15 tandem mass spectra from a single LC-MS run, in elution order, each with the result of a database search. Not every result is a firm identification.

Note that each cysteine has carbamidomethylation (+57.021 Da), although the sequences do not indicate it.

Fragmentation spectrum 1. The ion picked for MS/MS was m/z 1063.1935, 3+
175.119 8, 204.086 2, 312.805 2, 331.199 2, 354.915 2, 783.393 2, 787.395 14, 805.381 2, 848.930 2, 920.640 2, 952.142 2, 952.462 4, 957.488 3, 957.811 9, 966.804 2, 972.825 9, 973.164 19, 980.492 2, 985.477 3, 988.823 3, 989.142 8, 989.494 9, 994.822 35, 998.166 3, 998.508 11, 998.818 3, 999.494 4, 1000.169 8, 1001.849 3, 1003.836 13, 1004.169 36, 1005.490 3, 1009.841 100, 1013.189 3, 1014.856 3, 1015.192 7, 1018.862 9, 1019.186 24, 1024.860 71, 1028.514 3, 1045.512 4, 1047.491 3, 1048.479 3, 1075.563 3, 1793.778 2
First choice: unassigned

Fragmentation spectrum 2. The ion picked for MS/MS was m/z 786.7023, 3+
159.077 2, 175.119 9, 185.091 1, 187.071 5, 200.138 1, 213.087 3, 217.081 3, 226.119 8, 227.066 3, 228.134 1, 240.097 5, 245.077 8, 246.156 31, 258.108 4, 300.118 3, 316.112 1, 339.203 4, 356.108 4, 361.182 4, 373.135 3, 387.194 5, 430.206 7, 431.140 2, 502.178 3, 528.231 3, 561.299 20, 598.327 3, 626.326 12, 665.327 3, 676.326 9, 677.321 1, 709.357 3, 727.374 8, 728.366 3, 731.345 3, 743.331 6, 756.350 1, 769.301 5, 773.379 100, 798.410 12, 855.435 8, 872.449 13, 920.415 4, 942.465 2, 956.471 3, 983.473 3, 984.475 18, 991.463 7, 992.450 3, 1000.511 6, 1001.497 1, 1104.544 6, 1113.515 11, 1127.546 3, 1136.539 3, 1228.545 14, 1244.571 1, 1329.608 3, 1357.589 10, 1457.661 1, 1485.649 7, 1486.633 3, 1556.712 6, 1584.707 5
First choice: unknown

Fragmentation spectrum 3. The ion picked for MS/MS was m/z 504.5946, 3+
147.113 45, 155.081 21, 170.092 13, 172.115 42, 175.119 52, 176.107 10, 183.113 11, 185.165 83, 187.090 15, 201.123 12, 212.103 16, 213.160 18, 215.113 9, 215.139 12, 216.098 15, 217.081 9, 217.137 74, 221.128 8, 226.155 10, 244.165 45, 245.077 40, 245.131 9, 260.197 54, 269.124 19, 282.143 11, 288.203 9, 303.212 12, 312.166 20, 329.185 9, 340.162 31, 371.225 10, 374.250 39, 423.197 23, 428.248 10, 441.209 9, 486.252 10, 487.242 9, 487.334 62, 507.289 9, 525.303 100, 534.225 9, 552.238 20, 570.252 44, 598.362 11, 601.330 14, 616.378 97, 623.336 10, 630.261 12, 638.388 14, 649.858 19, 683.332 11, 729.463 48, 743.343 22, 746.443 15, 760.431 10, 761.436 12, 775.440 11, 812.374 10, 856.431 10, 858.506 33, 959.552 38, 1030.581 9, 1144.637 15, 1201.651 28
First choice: MLNTNYHLPPSPK (confidence 90%)
Fragment matches: 147.113 is y1, 244.165 is y2, 428.248 is y4, 525.303 is y5, 638.388 is y6, 775.440 is y7, 245.131 is b2, 683.332 is b12^2, 226.155 is y2-18, 507.289 is y5-18, 217.137 is a2, 282.143 is internal PPS

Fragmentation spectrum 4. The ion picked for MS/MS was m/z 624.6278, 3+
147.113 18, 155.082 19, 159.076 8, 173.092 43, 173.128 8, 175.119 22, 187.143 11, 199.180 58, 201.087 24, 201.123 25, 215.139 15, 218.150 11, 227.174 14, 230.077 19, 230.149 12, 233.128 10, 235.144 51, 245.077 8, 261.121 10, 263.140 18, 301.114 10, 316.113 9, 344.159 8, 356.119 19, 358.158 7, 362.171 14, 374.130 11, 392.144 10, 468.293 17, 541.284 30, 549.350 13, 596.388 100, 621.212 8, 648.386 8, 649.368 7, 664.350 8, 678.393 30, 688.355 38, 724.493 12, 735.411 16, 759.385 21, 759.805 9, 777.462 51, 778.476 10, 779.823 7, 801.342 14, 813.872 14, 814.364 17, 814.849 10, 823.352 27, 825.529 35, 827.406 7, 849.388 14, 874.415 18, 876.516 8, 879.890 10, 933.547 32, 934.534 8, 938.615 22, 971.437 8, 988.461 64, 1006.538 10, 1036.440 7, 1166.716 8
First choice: not identified

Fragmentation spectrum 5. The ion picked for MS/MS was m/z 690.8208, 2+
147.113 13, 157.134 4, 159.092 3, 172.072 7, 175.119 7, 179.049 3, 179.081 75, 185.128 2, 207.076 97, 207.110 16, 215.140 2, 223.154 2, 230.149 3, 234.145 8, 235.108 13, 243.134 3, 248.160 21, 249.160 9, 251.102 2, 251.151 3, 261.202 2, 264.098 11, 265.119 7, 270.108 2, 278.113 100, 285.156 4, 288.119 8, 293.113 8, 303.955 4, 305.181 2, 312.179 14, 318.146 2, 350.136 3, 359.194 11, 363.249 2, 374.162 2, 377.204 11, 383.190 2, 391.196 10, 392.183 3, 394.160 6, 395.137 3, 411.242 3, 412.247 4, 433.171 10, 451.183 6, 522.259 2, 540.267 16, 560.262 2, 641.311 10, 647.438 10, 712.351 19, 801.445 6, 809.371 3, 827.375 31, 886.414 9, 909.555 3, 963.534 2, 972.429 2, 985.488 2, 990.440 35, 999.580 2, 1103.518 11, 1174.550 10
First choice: no peptide assigned

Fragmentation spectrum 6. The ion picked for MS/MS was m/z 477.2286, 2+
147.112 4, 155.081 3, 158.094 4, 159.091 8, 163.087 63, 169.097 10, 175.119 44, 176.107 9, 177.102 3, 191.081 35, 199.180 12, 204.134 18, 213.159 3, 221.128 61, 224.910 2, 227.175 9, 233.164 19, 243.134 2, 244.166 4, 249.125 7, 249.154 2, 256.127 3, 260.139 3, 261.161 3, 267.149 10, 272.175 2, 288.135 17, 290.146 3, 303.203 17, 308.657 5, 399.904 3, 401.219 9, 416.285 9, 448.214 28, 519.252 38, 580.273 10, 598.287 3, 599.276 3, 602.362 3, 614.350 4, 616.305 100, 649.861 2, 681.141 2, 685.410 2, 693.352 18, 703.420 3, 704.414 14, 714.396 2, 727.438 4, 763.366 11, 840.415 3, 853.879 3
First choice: no peptide assigned

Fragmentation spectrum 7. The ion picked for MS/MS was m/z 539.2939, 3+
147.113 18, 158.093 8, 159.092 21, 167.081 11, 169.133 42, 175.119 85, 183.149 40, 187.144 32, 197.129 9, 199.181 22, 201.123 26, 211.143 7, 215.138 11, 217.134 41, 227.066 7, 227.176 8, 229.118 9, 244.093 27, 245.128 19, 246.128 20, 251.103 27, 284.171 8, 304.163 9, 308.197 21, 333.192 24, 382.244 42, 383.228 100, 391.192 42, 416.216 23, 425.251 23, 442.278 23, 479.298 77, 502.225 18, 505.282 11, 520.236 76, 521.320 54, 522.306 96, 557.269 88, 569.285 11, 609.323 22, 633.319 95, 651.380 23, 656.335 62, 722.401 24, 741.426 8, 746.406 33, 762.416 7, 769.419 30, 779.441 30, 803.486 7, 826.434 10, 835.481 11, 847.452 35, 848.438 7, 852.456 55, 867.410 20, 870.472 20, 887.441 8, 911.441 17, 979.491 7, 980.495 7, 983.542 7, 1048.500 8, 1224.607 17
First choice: IERVAEATRMLNGR (confidence 40%)
Fragment matches: 175.119 is y1, 746.406 is y6, 847.452 is y7, 609.323 is y11^2, 769.419 is b7, 870.472 is b8, 158.093 is y1-17, 852.456 is b8-18, 215.138 is a2, 741.426 is a7

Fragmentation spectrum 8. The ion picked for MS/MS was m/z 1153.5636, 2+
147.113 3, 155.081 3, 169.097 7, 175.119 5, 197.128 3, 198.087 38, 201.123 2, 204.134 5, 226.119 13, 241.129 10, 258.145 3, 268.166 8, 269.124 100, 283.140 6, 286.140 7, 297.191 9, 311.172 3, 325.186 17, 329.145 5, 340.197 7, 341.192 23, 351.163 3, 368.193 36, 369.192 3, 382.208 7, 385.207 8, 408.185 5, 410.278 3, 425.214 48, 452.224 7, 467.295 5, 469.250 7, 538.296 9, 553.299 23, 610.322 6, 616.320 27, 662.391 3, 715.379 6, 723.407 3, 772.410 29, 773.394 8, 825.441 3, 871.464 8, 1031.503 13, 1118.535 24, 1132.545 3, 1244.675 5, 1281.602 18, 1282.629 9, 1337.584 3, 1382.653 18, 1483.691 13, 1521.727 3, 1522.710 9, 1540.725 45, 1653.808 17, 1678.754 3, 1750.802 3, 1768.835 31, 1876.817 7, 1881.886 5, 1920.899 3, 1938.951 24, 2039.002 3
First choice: not identified

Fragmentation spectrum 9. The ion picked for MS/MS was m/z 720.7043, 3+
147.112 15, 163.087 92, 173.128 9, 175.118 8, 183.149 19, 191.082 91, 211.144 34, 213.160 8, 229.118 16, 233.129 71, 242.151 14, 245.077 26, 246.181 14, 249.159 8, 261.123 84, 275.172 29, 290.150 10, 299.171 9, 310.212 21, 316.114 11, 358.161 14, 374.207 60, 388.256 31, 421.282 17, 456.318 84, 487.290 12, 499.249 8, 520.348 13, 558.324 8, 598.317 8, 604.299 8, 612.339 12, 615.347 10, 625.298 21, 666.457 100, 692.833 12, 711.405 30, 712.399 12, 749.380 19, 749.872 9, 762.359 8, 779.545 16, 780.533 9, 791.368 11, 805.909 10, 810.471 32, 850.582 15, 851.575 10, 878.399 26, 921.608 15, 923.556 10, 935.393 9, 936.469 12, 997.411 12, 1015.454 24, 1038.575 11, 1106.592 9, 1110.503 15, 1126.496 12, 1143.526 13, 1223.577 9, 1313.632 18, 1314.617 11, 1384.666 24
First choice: unassigned

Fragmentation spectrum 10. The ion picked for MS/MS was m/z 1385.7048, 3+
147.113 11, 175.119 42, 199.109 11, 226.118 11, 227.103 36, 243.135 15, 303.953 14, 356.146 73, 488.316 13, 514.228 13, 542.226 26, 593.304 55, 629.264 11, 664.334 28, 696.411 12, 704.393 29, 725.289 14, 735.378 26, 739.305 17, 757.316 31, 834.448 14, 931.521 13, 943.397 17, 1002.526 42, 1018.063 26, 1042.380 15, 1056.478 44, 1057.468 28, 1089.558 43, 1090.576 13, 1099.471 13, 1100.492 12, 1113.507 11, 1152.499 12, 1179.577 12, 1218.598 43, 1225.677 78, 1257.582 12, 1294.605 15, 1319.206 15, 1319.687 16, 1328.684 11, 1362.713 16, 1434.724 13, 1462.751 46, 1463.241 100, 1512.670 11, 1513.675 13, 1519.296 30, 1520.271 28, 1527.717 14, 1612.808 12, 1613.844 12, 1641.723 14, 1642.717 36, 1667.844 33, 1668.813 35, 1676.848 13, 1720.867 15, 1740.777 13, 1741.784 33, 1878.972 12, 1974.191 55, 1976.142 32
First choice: no confident match

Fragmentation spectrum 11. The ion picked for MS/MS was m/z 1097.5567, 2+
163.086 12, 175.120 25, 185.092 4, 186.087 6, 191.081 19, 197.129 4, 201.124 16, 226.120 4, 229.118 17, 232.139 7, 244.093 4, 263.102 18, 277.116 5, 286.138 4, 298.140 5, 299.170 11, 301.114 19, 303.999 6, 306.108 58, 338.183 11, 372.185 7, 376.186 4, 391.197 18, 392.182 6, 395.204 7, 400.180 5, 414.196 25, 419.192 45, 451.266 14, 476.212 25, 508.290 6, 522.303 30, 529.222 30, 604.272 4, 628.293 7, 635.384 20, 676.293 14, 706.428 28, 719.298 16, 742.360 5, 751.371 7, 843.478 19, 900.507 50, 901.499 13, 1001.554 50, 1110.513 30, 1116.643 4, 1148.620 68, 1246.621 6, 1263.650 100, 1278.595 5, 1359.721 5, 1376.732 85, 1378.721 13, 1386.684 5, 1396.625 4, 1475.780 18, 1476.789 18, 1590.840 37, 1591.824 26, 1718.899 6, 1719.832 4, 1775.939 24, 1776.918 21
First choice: no peptide assigned

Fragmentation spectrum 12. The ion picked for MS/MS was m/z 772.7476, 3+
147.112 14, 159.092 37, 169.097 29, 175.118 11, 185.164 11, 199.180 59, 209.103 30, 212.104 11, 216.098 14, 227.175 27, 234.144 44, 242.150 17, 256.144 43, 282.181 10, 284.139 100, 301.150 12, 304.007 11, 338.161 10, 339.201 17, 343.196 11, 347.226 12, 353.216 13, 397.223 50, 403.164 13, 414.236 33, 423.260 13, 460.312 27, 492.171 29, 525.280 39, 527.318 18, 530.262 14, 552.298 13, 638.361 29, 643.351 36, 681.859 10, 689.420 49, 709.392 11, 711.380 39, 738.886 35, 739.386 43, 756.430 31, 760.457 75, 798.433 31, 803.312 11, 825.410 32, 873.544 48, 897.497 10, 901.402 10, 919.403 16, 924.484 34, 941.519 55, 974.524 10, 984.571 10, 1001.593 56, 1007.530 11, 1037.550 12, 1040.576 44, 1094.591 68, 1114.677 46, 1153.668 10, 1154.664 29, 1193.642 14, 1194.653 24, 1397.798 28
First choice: SQNDFDLVPWLQIATQLISK (confidence 99%)
Fragment matches: 147.112 is y1, 234.144 is y2, 347.226 is y3, 460.312 is y4, 689.420 is y6, 760.457 is y7, 873.544 is y8, 1001.593 is y9, 1114.677 is y10, 1397.798 is y12, 216.098 is b2, 919.403 is b8, 984.571 is y9-17, 803.312 is b7-17, 901.402 is b8-18, 301.150 is internal ATQ, 343.196 is internal TQL, 397.223 is internal PWL, 414.236 is internal QIAT, 492.171 is internal NDFD, 525.280 is internal PWLQ, 638.361 is internal PWLQI, 159.092 is Imm-W

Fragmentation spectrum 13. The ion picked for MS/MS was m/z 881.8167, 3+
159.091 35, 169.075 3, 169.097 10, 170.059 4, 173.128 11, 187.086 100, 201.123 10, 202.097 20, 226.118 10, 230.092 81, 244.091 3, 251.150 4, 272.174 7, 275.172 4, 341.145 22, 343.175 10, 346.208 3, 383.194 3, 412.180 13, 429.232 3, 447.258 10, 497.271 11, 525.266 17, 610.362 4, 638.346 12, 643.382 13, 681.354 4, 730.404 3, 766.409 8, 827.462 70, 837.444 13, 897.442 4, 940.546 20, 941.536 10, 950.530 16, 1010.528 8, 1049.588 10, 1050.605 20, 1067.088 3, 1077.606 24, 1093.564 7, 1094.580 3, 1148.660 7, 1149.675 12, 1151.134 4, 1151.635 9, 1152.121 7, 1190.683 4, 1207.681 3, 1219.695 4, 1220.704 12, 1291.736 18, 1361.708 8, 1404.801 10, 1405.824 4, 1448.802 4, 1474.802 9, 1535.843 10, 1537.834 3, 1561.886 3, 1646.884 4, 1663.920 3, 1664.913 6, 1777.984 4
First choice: no peptide assigned

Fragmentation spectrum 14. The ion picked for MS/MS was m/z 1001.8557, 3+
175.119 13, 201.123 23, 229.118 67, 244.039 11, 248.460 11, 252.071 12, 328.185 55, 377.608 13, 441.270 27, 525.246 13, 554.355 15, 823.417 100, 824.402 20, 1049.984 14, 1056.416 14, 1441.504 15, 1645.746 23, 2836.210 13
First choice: unassigned

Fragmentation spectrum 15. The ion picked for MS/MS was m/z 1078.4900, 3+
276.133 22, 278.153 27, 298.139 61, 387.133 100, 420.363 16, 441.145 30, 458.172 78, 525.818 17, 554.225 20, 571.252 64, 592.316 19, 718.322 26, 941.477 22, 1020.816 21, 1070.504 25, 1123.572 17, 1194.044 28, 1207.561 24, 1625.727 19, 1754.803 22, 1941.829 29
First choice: none found

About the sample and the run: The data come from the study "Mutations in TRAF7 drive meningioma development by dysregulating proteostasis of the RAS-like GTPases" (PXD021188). Sample organism: Homo sapiens. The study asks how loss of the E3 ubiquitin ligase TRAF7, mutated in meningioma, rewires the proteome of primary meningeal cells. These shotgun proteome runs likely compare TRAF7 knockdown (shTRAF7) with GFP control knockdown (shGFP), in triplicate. Tryptic digests of meningeal cells; about 3 µg peptides on an Ultimate 3000 RSLCnano with in-house C18 column and 140 min gradient, coupled to a Q Exactive HF; data-dependent top-16 acquisition, positive mode, HCD. Conditions of this sample: material: primary meningeal cells; extract: tryptic digest, total proteome. Proteins were cut into peptides with trypsin. Analysis was carried out on Q Exactive HF.